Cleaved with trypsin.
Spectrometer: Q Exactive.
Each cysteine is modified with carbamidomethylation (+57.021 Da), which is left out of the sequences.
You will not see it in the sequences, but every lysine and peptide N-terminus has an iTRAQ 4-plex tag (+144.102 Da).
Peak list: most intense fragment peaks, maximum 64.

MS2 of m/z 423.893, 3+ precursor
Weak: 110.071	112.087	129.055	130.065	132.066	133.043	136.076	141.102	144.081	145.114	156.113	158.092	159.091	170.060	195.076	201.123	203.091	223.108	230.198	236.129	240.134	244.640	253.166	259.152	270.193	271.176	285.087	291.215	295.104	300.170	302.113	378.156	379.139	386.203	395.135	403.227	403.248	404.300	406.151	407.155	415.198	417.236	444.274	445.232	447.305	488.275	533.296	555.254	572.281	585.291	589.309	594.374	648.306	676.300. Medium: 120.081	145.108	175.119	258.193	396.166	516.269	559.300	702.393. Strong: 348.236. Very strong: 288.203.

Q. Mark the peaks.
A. y1 +K 291.215, y2 +G 348.236, y3 +V 447.305, y4 +F 594.374, b1 +N 259.152, b2 +W 445.232, b3 +A 516.269, b4 +C 676.300, a2 417.236, a3 488.275, a4 648.306, imm F 120.081, imm C(cam) 133.043, imm W 159.091, tag ion 145.108

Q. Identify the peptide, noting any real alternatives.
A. NWACFVGK
Chance of being right: 99%
Alternatives: none close

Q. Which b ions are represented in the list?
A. b1, b2, b3 and b4.

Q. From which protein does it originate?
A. Dipeptidyl peptidase 1 (Ctsc, P97821), residues 133 to 140.

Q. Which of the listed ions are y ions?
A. y1, y2, y3 and y4.

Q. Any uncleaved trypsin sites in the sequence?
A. Zero missed sites.